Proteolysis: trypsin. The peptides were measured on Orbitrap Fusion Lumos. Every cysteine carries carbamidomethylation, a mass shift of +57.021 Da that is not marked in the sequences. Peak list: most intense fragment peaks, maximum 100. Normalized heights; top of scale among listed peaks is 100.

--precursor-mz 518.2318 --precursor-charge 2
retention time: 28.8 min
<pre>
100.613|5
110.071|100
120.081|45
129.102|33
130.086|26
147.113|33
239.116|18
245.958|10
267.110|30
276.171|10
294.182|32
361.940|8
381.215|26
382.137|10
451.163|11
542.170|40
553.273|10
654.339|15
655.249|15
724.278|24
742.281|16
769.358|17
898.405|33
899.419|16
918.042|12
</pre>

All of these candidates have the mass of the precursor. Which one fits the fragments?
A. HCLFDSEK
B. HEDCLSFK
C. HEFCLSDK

Which one? B, HEDCLSFK. Counting the matched b and y ions gives 2 for A, 11 for B and 4 for C.

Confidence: secure, 99%
Annotation: 110.071: immonium H | 120.081: immonium F | 129.102: y1-H2O | 130.086: y1-NH3 | 147.113: y1 | 239.116: a2 | 267.110: b2 | 276.171: y2-H2O | 294.182: y2 | 381.215: y3 | 382.137: b3 | 542.170: b4 | 654.339: y5 | 655.249: b5 | 724.278: b6-H2O | 742.281: b6 | 769.358: y6 | 898.405: y7